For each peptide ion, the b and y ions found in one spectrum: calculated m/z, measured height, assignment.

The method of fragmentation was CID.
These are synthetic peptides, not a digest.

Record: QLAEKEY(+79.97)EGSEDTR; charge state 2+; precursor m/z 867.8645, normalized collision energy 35
* (276.167,1000) y2
* (313.187,20) b3
* (391.194,170) y3
* (397.170,60) y7^2+
* (471.702,20) b7^2+
* (518.685,20) y8^2+
* (520.236,90) y4
* (536.223,30) b8^2+
* (564.734,100) b9^2+
* (570.325,50) b5
* (583.206,80) y9^2+
* (607.268,220) y5
* (608.250,10) b10^2+
* (647.253,230) y10^2+
* (664.290,600) y6
* (699.367,160) b6
* (711.775,80) y11^2+
* (730.285,20) b12^2+
* (747.293,690) y12^2+
* (793.332,290) y7
* (803.835,830) y13^2+
* (1036.362,430) y8
* (1071.439,110) b8
* (1128.461,30) b9
* (1165.405,160) y9
* (1215.493,20) b10
* (1293.500,140) y10
* (1422.542,10) y11
* (1459.562,150) b12
* (1493.579,30) y12
* (1560.610,20) b13

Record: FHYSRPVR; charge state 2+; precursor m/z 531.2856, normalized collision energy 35
* (175.119,312) y1
* (268.119,323) b4^2+
* (285.135,1000) b2
* (307.690,21) y5^2+
* (346.169,21) b5^2+
* (371.240,417) y3
* (389.222,167) y6^2+
* (394.696,10) b6^2+
* (444.230,52) b7^2+
* (448.198,354) b3
* (457.751,417) y7^2+
* (614.373,146) y5
* (691.331,323) b5
* (777.437,375) y6
* (788.384,31) b6
* (887.452,604) b7
* (914.495,42) y7

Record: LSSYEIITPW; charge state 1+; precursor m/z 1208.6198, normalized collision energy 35
* (403.198,47) y3
* (516.282,47) y4
* (580.261,62) b5
* (629.366,31) y5
* (693.345,344) b6
* (758.408,391) y6
* (806.429,422) b7
* (907.477,1000) b8
* (1004.530,62) b9
* (1095.536,31) y9

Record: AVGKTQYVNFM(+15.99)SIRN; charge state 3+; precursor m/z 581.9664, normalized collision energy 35
* (171.113,30) b2
* (289.162,190) y2
* (318.660,40) y5^2+
* (356.229,30) b4
* (374.703,70) b7^2+
* (392.195,320) y6^2+
* (402.246,90) y3
* (424.237,240) b8^2+
* (449.216,290) y7^2+
* (457.277,20) b5
* (481.259,120) b9^2+
* (489.278,380) y4
* (498.750,70) y8^2+
* (554.793,220) b10^2+
* (585.336,20) b6
* (628.311,230) b11^2+
* (636.313,350) y5
* (644.311,20) y10^2+
* (671.827,70) b12^2+
* (694.835,10) y11^2+
* (728.369,180) b13^2+
* (748.399,290) b7
* (758.882,20) y12^2+
* (783.382,220) y6
* (787.393,1000) y13^2+
* (806.419,930) b14^2+
* (847.467,220) b8
* (897.425,380) y7
* (961.510,130) b9
* (996.493,10) y8
* (1108.579,20) b10

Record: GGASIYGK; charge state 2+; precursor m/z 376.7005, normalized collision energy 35
* (115.050,30) b2
* (147.113,40) y1
* (186.087,90) b3
* (204.134,220) y2
* (273.119,70) b4
* (319.679,260) y6^2+
* (348.190,120) y7^2+
* (367.198,1000) y3
* (386.203,60) b5
* (480.282,190) y4
* (549.267,130) b6
* (567.314,420) y5
* (606.288,20) b7
* (638.351,150) y6

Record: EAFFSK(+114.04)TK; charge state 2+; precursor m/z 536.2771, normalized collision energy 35
* (201.087,110) b2
* (248.160,170) y2
* (348.155,140) b3
* (362.703,60) y5^2+
* (436.237,590) y6^2+
* (471.756,80) y7^2+
* (490.298,290) y3
* (495.224,70) b4
* (577.330,1000) y4
* (582.256,30) b5
* (724.399,630) y5
* (824.394,60) b6
* (871.467,390) y6
* (925.441,60) b7
* (942.504,10) y7

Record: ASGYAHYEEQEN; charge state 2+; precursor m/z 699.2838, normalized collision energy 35
* (216.098,50) b3
* (262.103,190) y2
* (375.664,10) b7^2+
* (390.162,80) y3
* (450.198,30) b5
* (474.688,20) y7^2+
* (510.207,10) y8^2+
* (519.205,40) y4
* (568.736,170) b10^2+
* (587.257,30) b6
* (591.739,50) y9^2+
* (620.249,30) y10^2+
* (633.257,1000) b11^2+
* (648.247,20) y5
* (663.765,40) y11^2+
* (750.321,70) b7
* (811.310,50) y6
* (879.363,190) b8
* (948.369,40) y7
* (1008.406,160) b9
* (1136.464,400) b10
* (1265.507,170) b11

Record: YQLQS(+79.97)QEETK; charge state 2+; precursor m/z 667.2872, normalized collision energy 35
* (248.160,160) y2
* (292.129,940) b2
* (377.203,130) y3
* (401.155,20) y6^2+
* (405.213,360) b3
* (465.184,20) y7^2+
* (506.246,180) y4
* (521.726,90) y8^2+
* (533.272,240) b4
* (585.756,180) y9^2+
* (634.304,420) y5
* (801.303,620) y6
* (828.329,20) b6
* (929.361,100) y7
* (957.371,80) b7
* (1042.445,1000) y8
* (1086.414,70) b8
* (1170.504,20) y9
* (1187.462,50) b9

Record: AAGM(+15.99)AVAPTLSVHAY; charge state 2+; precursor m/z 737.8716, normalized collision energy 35
* (347.138,70) b4
* (390.177,60) y3
* (418.175,100) b5
* (444.235,10) y8^2+
* (489.246,110) y4
* (517.244,300) b6
* (576.278,130) y5
* (588.281,300) b7
* (611.816,30) b13^2+
* (638.324,40) y12^2+
* (647.335,70) b14^2+
* (666.834,80) y13^2+
* (689.362,40) y6
* (786.381,30) b9
* (790.409,20) y7
* (887.462,990) y8
* (899.466,90) b10
* (958.499,1000) y9
* (986.498,20) b11
* (1057.568,260) y10
* (1085.566,20) b12
* (1128.605,140) y11

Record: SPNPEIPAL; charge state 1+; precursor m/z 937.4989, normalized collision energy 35
* (300.192,20) y3
* (525.230,120) b5
* (638.314,1000) b6
* (639.371,120) y6
* (735.367,20) b7
* (753.414,20) y7
* (806.404,70) b8